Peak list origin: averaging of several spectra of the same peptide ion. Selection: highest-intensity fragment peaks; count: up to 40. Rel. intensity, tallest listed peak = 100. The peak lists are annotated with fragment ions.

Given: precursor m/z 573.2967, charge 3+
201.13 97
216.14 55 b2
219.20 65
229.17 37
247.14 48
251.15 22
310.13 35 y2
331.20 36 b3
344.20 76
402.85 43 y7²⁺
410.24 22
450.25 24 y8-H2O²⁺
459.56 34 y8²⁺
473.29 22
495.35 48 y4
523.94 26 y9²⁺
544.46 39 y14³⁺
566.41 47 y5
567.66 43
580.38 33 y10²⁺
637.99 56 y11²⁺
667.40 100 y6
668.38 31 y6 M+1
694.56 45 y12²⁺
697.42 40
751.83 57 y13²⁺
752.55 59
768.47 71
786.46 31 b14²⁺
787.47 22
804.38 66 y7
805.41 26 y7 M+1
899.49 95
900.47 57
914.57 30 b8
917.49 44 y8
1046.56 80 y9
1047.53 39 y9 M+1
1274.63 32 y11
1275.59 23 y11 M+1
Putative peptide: SKDIDIELHTAGQYK (very strong)
Modifications: none
Elemental formula: C75H120N20O26
Monoisotopic mass: 1716.8683 Da
Matched intensity: 58%
Organism: Escherichia coli

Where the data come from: The sample is from Escherichia coli. Fragmentation was done with HCD. Fragment tolerance: 0.5 m/z.